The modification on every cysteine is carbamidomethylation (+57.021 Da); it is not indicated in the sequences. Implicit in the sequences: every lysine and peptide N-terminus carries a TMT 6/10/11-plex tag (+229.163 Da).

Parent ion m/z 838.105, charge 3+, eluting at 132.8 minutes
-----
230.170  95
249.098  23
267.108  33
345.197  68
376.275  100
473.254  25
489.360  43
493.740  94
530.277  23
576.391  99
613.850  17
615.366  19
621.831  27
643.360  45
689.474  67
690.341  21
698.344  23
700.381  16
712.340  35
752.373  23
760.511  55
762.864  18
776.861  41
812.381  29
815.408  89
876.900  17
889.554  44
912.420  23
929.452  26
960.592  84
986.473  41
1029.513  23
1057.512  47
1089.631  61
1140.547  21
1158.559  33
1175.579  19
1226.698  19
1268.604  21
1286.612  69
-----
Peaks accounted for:
| m/z | ion |
|---|---|
| 376.275 | y1+ |
| 489.360 | y2+ |
| 576.391 | y3+ |
| 689.474 | y4+ |
| 760.511 | y5+ |
| 889.554 | y6+ |
| 960.592 | y7+ |
| 1089.631 | y8+ |
| 1226.698 | y9+ |
| 613.850 | y9++ |
| 345.197 | b1+ |
| 473.254 | b2+ |
| 530.277 | b3+ |
| 643.360 | b4+ |
| 700.381 | b5+ |
| 815.408 | b6+ |
| 929.452 | b7+ |
| 986.473 | b8+ |
| 1057.512 | b9+ |
| 1158.559 | b10+ |
| 1286.612 | b11+ |
| 712.340 | b12++ |
| 776.861 | b13++ |
| 812.381 | b14++ |
| 876.900 | b15++ |
| 912.420 | b16++ |
| 1140.547 | b10-H2O+ |
| 1268.604 | b11-H2O+ |
| 615.366 | a4+ |
| 1029.513 | a9+ |
| 249.098 | internal HE-H2O |
| 267.108 | internal HE |
| 230.170 | cleaved tag |
Likeliest peptide: DQGLGDNGATQHEAEALSLK
How sure: high, 99%
Next best: none in contention
Mods: only the fixed ones | Formula: C100[13C]8H176N28[15N]2O38 | Backbone bonds with an ion: 19 of 19 | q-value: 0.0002 | Protein's organism: Homo sapiens | Observed mass: 2511.293 Da | Residues the ladder does not order: none

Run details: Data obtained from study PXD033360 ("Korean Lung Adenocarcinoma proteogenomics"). The sample is from Homo sapiens. Experimental condition: material: lung tissue; clinical group: never-smoker lung adenocarcinoma without EGFR or ALK alteration; extract: tryptic peptides, high-pH reversed-phase fraction, global proteome; fraction: 19. Enzyme used for proteolysis: trypsin. Peptides were fragmented with HCD and the spectra were recorded on Q Exactive.